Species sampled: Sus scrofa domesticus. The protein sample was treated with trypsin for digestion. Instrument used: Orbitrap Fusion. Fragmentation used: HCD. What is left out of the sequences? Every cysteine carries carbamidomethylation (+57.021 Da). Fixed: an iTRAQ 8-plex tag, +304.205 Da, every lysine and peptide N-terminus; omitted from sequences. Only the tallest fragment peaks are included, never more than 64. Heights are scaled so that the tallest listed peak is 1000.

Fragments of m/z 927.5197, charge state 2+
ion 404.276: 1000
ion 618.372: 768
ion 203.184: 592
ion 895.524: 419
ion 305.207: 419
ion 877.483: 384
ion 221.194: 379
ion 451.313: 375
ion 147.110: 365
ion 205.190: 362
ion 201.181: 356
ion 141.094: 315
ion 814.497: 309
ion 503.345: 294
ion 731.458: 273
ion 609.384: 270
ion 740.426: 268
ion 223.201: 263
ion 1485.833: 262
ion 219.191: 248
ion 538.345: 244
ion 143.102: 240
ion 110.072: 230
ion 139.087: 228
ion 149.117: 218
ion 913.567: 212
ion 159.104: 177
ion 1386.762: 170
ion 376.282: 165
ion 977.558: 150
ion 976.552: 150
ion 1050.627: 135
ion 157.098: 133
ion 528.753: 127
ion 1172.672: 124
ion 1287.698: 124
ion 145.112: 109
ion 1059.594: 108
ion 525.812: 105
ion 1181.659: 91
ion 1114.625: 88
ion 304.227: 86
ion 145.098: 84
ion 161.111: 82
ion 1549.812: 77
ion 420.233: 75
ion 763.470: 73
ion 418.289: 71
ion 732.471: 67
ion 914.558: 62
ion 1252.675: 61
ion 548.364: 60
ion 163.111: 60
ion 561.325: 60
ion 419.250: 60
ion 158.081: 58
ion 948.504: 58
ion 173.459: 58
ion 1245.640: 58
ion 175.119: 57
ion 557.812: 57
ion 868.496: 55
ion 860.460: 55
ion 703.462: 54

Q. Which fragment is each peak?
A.
  110.072 imm. H
  376.282 a1+
  404.276 b1+
  451.313 y1+
  503.345 b2+
  538.345 y2+
  557.812 b7++
  609.384 y3+
  618.372 b3+
  703.462 a4+
  731.458 b4+
  740.426 y4+
  814.497 b5-CH4SO+
  860.460 y5-NH3+
  877.483 y5+
  895.524 parent-CH4SO++
  976.552 y6+
  977.558 b6+
  1114.625 b7+
  1172.672 y8-CH4SO+
  1181.659 b8-CH4SO+
  1245.640 b8+
  1287.698 y9-CH4SO+
  1386.762 y10-CH4SO+

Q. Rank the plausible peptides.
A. VVDLM[Oxidation]VHMASK
Match probability: 99%
Not ruled out: none

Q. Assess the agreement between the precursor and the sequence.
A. The expected m/z is 927.5255, making the error -6.2 ppm.

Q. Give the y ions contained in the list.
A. y1, y2, y3, y4, y5 and y6.

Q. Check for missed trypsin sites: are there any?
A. No.